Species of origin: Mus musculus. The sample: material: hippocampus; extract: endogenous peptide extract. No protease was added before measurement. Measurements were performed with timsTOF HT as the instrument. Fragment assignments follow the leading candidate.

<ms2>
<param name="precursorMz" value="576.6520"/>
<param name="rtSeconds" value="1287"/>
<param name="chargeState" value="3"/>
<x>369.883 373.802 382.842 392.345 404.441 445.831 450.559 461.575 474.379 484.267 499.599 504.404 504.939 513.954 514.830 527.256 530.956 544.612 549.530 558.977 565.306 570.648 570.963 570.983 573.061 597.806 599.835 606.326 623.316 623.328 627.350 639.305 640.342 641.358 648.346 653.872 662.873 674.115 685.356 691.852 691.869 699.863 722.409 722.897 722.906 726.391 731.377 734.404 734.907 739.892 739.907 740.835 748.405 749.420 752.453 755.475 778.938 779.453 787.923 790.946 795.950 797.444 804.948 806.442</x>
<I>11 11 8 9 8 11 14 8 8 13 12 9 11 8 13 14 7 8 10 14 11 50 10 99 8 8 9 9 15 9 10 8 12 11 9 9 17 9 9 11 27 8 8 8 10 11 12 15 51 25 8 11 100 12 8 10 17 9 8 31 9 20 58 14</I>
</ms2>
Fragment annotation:
b5+	527.256
precursor-H2O+++	570.648
precursor-NH3+++	570.983
b6-NH3+	623.316
b6+	640.342
b12++	648.346
b13++	691.852
y13++	722.409
y13++ 13C	722.906
b14-NH3++	739.892
b14++	748.405
y14++	778.938
b15-H2O++	795.950
b15++	804.948
Candidates, best first:
  GNLQNLERKNAGSLLT, probability 99%
Modifications: none
Molecular formula: C72H126N24O25
Monoisotopic mass: 1726.9326 Da
Protein's organism: Mus musculus
Measured neutral mass: 1726.934 Da
Order not fixed by the main ion series: G1-N2, Q4-N5, E7-G12